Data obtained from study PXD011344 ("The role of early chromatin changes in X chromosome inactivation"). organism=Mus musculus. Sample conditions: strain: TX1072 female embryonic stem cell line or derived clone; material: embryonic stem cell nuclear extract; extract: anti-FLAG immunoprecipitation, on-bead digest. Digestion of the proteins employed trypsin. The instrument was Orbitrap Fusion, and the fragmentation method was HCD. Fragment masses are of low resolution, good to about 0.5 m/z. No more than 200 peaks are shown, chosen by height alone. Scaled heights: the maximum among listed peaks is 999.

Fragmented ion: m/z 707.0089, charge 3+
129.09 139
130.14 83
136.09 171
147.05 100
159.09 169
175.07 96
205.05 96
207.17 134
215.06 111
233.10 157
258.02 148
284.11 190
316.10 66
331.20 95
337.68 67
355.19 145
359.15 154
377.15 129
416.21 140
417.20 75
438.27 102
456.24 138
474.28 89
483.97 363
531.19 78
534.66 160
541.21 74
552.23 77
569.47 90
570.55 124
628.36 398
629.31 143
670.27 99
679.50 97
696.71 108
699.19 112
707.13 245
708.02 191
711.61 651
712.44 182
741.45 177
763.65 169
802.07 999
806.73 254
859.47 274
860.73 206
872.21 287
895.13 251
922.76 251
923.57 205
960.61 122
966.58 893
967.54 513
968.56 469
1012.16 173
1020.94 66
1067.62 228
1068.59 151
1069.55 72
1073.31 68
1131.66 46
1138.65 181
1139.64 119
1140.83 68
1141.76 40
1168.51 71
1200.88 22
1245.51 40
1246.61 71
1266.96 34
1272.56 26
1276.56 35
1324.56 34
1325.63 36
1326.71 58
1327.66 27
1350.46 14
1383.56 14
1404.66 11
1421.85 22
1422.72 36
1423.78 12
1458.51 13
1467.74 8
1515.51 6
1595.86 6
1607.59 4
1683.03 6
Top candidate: GSMTMSCPWATPQLPDKLR (confidence 0.99)
Mass error: -0.6 ppm
Explained intensity: 45%
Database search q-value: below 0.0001
Protein: Monofunctional C1-tetrahydrofolate synthase, mitochondrial (Mthfd1l, Q3V3R1)
Protein positions: 243-261
Taxon: Mus musculus
Explained peaks: 966.58: y8, 711.61: y12²⁺, 967.54: y8 iso1, 628.36: y5, 483.97: y8²⁺, 872.21: y15²⁺, 806.73: y14²⁺, 922.76: y16²⁺, 1067.62: y9, 1138.65: y10, 741.45: y6, 159.09: immonium W, 534.66: y9²⁺, 359.15: b4-H2O, 1068.59: y9 iso1, 258.02: b3-H2O, 629.31: y5 iso1, 416.21: y3, 377.15: b4, 1139.64: y10 iso1, 670.27: a7, 175.07: y1, 531.19: y4, 1421.85: y12